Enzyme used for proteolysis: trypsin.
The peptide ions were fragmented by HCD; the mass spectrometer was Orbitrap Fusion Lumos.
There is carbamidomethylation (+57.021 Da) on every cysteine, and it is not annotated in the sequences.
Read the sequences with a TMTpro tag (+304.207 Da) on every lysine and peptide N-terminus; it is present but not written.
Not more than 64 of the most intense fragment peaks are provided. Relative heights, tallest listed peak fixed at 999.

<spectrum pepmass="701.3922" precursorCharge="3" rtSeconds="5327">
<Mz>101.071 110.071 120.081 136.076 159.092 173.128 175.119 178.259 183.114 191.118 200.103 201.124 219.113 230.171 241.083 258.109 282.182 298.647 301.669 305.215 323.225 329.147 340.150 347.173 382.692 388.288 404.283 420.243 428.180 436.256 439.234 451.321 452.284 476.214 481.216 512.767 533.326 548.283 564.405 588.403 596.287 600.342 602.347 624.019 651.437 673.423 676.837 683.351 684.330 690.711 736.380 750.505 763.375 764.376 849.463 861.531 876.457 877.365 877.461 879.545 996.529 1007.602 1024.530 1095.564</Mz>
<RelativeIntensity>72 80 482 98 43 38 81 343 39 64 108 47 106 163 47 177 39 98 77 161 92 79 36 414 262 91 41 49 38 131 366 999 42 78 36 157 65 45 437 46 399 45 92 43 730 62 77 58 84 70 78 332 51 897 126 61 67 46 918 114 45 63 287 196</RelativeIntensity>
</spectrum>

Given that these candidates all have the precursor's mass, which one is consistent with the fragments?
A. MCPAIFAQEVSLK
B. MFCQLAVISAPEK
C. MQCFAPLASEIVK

A

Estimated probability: 0.99
Peak annotations: immonium Q = 101.071, immonium F = 120.081, int(SL-CO) = 173.128, int(SL-H2O) = 183.114, int(FA-CO) = 191.118, int(AQ) = 200.103, int(SL) = 201.124, int(FA) = 219.113, int(QE) = 258.109, int(PAI) = 282.182, whole tag = 305.215, int(AQE) = 329.147, int(FAQ) = 347.173, b1 = 436.256, y1 = 451.321, int(FAQE) = 476.214, y2 = 564.405, b2 = 596.287, y3 = 651.437, a4 = 736.380, y4 = 750.505, b4 = 764.376, a5 = 849.463, y5-H2O = 861.531, b5 = 877.461, y5 = 879.545, a6 = 996.529, y6 = 1007.602, b6 = 1024.530, b7 = 1095.564